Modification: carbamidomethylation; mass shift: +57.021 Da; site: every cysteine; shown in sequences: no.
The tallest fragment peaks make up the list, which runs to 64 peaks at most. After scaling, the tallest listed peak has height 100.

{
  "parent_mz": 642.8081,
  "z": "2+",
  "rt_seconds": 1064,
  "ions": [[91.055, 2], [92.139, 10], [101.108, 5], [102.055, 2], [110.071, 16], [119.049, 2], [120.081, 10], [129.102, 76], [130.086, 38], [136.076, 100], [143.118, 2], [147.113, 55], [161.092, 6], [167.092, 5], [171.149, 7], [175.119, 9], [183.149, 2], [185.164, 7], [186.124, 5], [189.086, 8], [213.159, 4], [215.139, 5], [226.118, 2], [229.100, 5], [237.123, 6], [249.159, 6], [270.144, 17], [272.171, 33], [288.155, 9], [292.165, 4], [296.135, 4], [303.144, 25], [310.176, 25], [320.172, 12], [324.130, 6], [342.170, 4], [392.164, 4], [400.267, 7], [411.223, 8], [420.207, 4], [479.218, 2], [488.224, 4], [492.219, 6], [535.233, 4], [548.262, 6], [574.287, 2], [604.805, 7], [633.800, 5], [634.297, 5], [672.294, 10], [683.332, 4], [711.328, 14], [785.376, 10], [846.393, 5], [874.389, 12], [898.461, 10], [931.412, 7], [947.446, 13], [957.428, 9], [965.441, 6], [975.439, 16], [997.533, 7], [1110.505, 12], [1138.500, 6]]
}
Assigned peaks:
y(1): 147.113
y(2): 310.176
y(3): 411.223
y(4): 574.287
y(7): 965.441
b(2): 320.172
b(4): 548.262
b(5): 711.328
b(6): 874.389
b(7): 975.439
b(7)²⁺: 488.224
b(8): 1138.500
y(1)-H2O: 129.102
y(1)-NH3: 130.086
y(2)-H2O: 292.165
b(2)-NH3: 303.144
b(7)-H2O: 957.428
b(7)-H2O²⁺: 479.218
a(5): 683.332
a(6): 846.393
a(7): 947.446
a(8): 1110.505
prec-H2O²⁺: 633.800
prec-NH3²⁺: 634.297
internal PM: 229.100
internal PMY: 392.164
imm(K): 101.108
imm(Y): 136.076
Call: YRPMYYTYK
Confidence: 0.99
Formula: C62H85N13O15S
Calculated mass: 1283.6009 Da
Precursor mass error: +0.6 ppm
Bonds covered: 6 of 8
Protein match: Uncharacterized protein (RIL182_02464, C7GH51)
Taxon: Roseburia intestinalis
Neutral mass: 1283.602 Da
Order taken from the database: Y1-R2, P3-M4

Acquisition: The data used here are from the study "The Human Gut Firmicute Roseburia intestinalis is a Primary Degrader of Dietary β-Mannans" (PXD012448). The sample was taken from Roseburia intestinalis L1-82. Recorded for this sample: strain: L1-82; genome: PRJNA30005; medium: YCFA with 0.5% glucose; time: mid-exponential phase. Protein digestion was performed with trypsin. For these measurements the instrument was Q Exactive and fragmentation was done by HCD.